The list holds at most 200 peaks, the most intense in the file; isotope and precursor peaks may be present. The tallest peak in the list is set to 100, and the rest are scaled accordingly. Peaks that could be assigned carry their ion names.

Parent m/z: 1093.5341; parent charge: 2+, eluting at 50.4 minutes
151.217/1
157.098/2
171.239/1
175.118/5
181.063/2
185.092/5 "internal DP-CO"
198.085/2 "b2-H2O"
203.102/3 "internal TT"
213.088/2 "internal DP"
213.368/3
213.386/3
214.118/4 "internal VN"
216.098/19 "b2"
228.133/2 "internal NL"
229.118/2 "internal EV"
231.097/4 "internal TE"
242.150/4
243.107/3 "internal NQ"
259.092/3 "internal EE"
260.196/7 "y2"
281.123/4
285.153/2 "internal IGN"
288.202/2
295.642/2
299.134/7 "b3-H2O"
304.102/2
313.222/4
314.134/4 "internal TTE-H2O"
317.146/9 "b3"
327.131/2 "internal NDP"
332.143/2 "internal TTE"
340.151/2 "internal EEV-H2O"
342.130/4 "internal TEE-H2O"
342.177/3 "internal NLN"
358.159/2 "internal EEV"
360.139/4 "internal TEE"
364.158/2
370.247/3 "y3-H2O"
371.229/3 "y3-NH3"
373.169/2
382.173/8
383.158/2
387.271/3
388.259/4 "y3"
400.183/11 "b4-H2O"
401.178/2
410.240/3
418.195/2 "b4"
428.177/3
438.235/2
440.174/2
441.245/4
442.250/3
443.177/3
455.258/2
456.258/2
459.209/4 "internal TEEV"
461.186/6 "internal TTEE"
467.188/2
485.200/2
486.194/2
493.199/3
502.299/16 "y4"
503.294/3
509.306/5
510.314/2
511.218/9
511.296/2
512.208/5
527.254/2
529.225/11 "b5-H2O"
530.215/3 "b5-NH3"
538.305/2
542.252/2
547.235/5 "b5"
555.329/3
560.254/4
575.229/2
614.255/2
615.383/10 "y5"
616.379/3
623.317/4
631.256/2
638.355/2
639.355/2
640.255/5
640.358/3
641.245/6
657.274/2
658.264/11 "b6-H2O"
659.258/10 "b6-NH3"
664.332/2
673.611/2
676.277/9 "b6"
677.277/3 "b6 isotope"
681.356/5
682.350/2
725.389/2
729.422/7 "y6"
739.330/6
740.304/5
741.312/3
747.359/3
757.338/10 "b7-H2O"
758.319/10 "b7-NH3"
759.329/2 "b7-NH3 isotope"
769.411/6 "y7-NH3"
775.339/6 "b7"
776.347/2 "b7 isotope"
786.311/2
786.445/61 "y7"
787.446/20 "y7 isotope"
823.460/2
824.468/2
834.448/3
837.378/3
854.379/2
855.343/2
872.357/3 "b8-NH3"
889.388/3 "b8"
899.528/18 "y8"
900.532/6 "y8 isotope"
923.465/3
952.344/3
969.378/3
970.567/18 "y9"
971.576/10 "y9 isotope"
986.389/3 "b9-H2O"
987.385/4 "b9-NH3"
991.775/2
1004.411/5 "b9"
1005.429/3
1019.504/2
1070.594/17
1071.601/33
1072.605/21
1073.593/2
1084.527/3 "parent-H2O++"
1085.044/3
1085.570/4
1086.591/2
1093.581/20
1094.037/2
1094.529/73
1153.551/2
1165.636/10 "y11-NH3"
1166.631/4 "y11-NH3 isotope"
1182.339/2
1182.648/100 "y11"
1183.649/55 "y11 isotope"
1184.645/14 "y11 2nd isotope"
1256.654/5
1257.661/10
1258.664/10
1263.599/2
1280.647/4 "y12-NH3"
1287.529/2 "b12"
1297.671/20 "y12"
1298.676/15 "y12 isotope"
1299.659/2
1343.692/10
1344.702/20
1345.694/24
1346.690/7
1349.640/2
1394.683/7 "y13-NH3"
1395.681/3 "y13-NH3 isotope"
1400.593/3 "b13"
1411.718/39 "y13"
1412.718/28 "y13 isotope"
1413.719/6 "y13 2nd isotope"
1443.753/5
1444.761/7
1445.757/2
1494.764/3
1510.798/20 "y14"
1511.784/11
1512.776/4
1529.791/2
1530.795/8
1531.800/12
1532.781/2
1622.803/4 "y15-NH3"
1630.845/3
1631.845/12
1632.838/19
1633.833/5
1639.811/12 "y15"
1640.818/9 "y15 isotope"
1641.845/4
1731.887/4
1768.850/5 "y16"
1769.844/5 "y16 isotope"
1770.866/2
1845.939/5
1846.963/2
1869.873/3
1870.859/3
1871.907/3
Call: TNTTEEVNDPDAIGNLNQLK (very high, 99%)
Molecular formula: C90H148N26O37
Bonds covered: 16 of 19
Likely also present: IAGVNVTSVSGEPGSSQNIVIR [z=2] - y1 175.118, b3 242.150, y2 288.202, y3 387.271, b5 455.258, y10 1070.594, y12 1256.654, y13 1343.692, y15 1529.791, y16 1630.845

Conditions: Sample origin: Maribacter sp. MAR_2009_72. The study asks how particle-associated Maribacter strains degrade laminarin without a canonical polysaccharide utilization locus. Maribacter sp. MAR_2009_72 was grown on limiting casamino acids alone or with added laminarin, glucose or galactose, in triplicate cultures, and whole-cell proteomes were compared. Recorded for this sample: strain: MAR_2009_72 (DSM 29384); material: cells; medium: HaHa_100V with 0.3 g/L casamino acids; treatment: galactose; dose: 2 g/L; time: harvest at OD600 0.25. Digest: trypsin. Peptides were fragmented with HCD and the spectra were recorded on Q Exactive HF.